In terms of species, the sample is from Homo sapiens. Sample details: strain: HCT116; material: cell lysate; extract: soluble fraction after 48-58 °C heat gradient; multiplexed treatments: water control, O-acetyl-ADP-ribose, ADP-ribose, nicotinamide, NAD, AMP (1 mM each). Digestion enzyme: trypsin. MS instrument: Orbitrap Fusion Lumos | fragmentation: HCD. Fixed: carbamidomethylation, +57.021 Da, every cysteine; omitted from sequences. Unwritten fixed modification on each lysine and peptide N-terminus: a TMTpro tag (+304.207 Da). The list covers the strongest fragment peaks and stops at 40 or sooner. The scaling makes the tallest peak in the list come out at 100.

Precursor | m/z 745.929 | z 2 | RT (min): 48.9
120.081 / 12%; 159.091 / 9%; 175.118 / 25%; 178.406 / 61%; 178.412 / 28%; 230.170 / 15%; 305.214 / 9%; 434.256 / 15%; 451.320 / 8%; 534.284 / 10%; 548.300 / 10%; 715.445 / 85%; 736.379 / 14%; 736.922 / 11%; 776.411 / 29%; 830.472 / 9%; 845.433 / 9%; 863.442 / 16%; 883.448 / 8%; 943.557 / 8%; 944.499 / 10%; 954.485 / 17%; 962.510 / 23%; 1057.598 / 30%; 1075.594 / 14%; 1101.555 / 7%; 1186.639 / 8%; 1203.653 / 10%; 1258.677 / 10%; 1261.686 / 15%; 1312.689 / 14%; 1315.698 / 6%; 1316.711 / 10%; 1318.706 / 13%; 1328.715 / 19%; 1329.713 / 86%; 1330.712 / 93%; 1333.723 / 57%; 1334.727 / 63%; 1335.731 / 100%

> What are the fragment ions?
y1 = 175.118 | whole tag = 305.214 | b1 = 434.256 | b2 = 548.300 | y6 = 715.445 | precursor-H2O²⁺ = 736.922 | b4 = 776.411 | y7 = 830.472 | b5-H2O = 845.433 | b5 = 863.442 | y8 = 943.557 | b6-H2O = 944.499 | b6 = 962.510 | y9 = 1057.598 | b7 = 1075.594 | b8 = 1203.653

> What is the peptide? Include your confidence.
ENLDSVIQIR
Confidence: 99%
Alternatives: n/a

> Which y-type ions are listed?
y1, y6, y7, y8 and y9.